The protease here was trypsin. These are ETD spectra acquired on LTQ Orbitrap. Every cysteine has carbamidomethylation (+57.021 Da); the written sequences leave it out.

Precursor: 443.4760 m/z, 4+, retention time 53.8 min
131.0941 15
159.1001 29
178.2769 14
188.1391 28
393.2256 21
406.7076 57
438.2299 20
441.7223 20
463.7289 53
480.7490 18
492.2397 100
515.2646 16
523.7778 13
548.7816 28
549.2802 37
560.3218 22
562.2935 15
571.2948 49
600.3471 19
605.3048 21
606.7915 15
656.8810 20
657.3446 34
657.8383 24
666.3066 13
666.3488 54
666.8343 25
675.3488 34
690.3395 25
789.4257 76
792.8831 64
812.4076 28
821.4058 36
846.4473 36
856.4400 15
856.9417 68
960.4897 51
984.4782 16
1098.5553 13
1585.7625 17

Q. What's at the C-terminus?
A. That is lysine (K).

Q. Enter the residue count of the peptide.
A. Number of residues: 16.

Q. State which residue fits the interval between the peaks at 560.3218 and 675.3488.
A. The spacing of 115.0270 matches aspartate (D), whose residue mass is 115.0269.

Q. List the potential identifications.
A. GLKPM(+15.99)DHNGLADPYVK (99%)

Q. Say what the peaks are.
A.
131.0941,z1
188.1391,c2
393.2256,z3
406.7076,c7(2+)
463.7289,c8(2+)
480.7490,z9(2+)
492.2397,c9(2+)
548.7816,c10(2+)
549.2802,z10(2+)
560.3218,c5
605.3048,z5
606.7915,z11(2+)
675.3488,c6
690.3395,c13(2+)
789.4257,z7
792.8831,z14(2+)
812.4076,c7
821.4058,c15(2+)
846.4473,z8
960.4897,z9
1098.5553,z10+1
1585.7625,z14+1

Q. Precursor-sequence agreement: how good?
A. theoretical_mz=443.4765; error=-1.2 ppm.